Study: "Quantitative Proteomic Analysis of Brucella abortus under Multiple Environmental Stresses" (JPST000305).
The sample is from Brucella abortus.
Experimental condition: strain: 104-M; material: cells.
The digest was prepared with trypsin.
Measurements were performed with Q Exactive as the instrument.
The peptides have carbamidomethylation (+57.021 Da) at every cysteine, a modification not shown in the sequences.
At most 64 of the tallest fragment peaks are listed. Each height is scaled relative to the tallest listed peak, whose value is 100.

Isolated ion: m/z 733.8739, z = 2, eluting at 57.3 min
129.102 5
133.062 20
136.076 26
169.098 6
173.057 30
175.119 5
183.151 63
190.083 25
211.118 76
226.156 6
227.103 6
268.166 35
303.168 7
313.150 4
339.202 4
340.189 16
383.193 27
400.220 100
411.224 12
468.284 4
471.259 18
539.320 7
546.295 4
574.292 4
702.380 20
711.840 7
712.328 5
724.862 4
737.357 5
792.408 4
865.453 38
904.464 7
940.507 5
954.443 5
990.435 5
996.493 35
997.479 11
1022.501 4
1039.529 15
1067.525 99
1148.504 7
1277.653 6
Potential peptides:
1. KPEIAYYMAPLGN 0.99
Elemental formula: C68H103N15O19S | Share of listed intensity explained: 73% | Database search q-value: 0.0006 | Protein: NADH-ubiquinone oxidoreductase 39 kd subunit (BAB2_1002, Q2YJP7) | Protein positions: 45-57 | Residues whose order the peaks leave open: K1-P2, E3-I4
Annotated peaks: 133.062 is y1, 190.083 is y2, 303.168 is y3, 400.220 is y4, 471.259 is y5, 226.156 is b2, 468.284 is b4, 539.320 is b5, 702.380 is b6, 865.453 is b7, 996.493 is b8, 1067.525 is b9, 1277.653 is b11, 173.057 is y2-17, 383.193 is y4-17, 1039.529 is a9, 724.862 is p-18^2, 169.098 is int(AP), 227.103 is int(PE), 268.166 is int(PLG), 339.202 is int(APLG), 340.189 is int(PEI), 411.224 is int(PEIA), 574.292 is int(PEIAY), 737.357 is int(PEIAYY), 136.076 is immonium Y